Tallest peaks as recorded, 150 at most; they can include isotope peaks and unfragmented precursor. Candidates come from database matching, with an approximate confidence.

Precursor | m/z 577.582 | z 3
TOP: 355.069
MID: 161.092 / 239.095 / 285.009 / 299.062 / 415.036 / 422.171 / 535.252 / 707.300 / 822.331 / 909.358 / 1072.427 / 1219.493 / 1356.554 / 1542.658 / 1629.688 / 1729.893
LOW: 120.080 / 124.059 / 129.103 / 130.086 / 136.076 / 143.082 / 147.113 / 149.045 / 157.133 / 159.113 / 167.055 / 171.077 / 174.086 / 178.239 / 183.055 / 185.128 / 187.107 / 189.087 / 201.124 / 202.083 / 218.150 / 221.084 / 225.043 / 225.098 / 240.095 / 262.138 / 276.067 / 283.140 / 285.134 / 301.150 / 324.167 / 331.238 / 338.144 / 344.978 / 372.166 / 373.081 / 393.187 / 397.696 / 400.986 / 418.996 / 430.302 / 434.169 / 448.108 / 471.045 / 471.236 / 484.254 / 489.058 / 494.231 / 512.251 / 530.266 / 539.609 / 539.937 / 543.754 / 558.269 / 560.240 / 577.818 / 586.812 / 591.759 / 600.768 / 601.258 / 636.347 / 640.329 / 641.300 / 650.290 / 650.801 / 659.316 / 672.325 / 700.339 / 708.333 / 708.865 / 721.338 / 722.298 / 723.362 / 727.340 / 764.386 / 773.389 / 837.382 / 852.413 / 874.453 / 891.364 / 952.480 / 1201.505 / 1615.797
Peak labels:
| m/z | ion |
|---|---|
| 147.113 | y1 +K |
| 262.138 | y2 +D |
| 422.171 | y3 +C[+57.0215] |
| 535.252 | y4 +I |
| 650.290 | y5 +D |
| 707.300 | y6 +G |
| 822.331 | y7 +N[+0.9840] |
| 909.358 | y8 +S |
| 1072.427 | y9 +Y |
| 1219.493 | y10 +F |
| 1356.554 | y11 +H |
| 722.298 | y12 2+ +S |
| 1542.658 | y13 +V |
| 1629.688 | y14 +S |
| 189.087 | b2 +TS |
| 512.251 | b5 +VSH |
| 659.316 | b6 +F |
| 129.103 | y1-H2O |
| 130.086 | y1-NH3 |
| 171.077 | b2-H2O |
| 494.231 | b5-H2O |
| 641.300 | b6-H2O |
| 161.092 | a2 |
| 484.254 | a5 |
| 324.167 | int. VSH |
| 372.166 | int. SHF |
| 471.236 | int. VSHF |
| 120.080 | imm. F |
| 136.076 | imm. Y |
Top candidate: TSVSHFYSN[+0.9840]GDIC[+57.0215]DK
Confidence in the match: 0.99
Modified residues: deamidation on N9 and carbamidomethylation on C13
Intensity explained: 41%
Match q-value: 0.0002
Measured neutral mass: 1729.724 Da
Order not fixed by the main ion series: none

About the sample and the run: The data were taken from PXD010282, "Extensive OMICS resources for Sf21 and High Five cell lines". The study's record names Spodoptera frugiperda and Trichoplusia ni. Recorded for this sample: strain: High Five; material: cells; extract: tryptic peptides, high pH reversed-phase prefractionated; method: MaxQuant Andromeda peak list, HCD FTMS. Cleaved with trypsin. Where isotope peaks gave a fragment's charge, it was converted to its singly charged m/z.